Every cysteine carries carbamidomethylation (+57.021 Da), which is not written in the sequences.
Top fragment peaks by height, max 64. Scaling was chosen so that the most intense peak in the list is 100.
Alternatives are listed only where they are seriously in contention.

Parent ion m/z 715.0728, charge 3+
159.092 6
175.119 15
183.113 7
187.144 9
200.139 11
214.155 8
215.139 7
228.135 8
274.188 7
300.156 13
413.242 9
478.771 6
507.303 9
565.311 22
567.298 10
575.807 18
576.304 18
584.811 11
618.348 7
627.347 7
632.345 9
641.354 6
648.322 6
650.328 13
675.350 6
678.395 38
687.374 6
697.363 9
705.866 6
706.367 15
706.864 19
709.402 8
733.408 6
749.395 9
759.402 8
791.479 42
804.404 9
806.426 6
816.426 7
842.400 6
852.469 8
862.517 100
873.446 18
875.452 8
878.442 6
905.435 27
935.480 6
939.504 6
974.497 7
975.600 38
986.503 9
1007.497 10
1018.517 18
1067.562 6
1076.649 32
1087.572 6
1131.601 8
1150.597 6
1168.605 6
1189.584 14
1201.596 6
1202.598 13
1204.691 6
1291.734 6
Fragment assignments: 175.119 y1 +R | 565.311 y4 +NIY | 678.395 y5 +L | 791.479 y6 +L | 862.517 y7 +A | 975.600 y8 +I | 1076.649 y9 +T | 1204.691 y10 +Q | 1291.734 y11 +S | 507.303 b4 | 852.469 b7 +PTF | 939.504 b8 +S | 1067.562 b9 +Q | 1168.605 b10 +T | 584.811 b10^2 | 641.354 b11^2 +I | 733.408 b13^2 +AL | 1150.597 b10-18 | 575.807 b10-18^2 | 576.304 b10-17^2 | 632.345 b11-18^2 | 709.402 prec-17^3 | 187.144 int(TI-28) | 200.139 int(LN-28) | 215.139 int(TI) | 228.135 int(LN)
Best match: LHNK(+14.02)PTFSQTIALLNIYR (prob. 0.85)
Modifications: methylation on K4
Mass error: +0.8 ppm
From protein: Splicing factor U2AF 35 kDa subunit (U2AF1, Q01081)
Taxon: Homo sapiens
Observed mass: 2142.197 Da
Order not fixed by the main ion series: L1-K4, P5-F7, N15-Y17

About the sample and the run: The biological material was derived from Homo sapiens. Enzymatic digestion was performed using trypsin. Spectra were acquired by HCD fragmentation; the instrument was Orbitrap Fusion Lumos.